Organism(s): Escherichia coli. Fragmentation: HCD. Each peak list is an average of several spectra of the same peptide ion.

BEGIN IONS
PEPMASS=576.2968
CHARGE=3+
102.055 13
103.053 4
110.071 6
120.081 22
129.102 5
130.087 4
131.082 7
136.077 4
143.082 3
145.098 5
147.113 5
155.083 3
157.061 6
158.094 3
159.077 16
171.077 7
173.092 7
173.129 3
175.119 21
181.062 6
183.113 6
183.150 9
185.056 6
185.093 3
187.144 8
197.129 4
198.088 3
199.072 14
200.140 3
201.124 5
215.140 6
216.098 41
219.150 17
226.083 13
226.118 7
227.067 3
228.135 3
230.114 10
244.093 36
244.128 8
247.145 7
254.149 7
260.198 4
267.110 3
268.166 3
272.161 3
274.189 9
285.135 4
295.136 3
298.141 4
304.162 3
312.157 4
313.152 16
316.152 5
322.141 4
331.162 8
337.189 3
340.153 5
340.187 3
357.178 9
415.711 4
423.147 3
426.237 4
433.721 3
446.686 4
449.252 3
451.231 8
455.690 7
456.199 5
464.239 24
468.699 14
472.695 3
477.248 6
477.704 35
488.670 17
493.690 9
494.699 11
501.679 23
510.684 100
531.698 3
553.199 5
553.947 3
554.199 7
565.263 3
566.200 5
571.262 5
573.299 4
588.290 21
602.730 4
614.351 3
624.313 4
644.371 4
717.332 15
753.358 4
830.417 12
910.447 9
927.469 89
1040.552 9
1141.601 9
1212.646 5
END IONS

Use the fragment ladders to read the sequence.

The precursor m/z of 576.2968 at charge 3+ translates to a neutral mass of 1725.869 Da.

The y-ion series, read from the C-terminus, with a start of 19.018 (water plus a proton):
y1 175.119: +156.101 = R
y2 304.162: +129.043 = E
y3 451.231: +147.069 = F
y4 588.290: +137.059 = H
y5 717.332: +129.042 = E
y6 830.417: +113.085 = L/I
y7 927.469: +97.052 = P
y8 1040.552: +113.083 = L/I
y9 1141.601: +101.049 = T
y10 1212.646: +71.045 = A
What remains between the final y ion and the whole peptide (MH+)? 514.23 = an unresolved gap

b ions in order from the N-terminus, measured from a proton (1.007):
b2 244.093: +243.086 = a gap, perhaps D + Q, or E + N, or G + W
b3 357.178: +113.085 = L/I

Given the precursor mass, the b ion at 357.178 and the y ion at 1212.646 break bonds that are 158.06 apart: a gap, perhaps A + S, or G + T

That gives <gap 243.086>L<gap 158.06>ATLPLEHFER; these steps do not settle the rest. L is written for L/I.

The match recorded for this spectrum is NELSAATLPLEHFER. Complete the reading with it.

NE accounts for the 243.086 gap (calc. 243.086).
SA accounts for the 158.06 gap (calc. 158.069).
Calculated mass 1725.869 Da; observed 1725.869 Da.

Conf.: firm, 99%
Peak labels: 102.06: immonium E, 110.07: immonium H, 120.08: immonium F, 158.09: y1-NH3, 175.12: y1, 216.10: a2, 226.08: b2-H2O, 226.12: y3^2, 227.07: b2-NH3, 230.11: int(SAA), 244.09: b2, 244.13: int(AAT), 254.15: int(LSA-H2O), 272.16: int(LSA), 304.16: y2, 331.16: int(SAAT), 340.15: b3-NH3, 340.19: int(PLE), 357.18: b3, 415.71: y6^2, 451.23: y3, 464.24: y7^2, 477.25: int(PLEH), 571.26: y4-NH3, 588.29: y4, 624.31: int(PLEHF), 717.33: y5, 753.36: int(PLEHFE), 830.42: y6, 910.45: y7-NH3, 927.47: y7, 1040.55: y8, 1141.60: y9, 1212.65: y10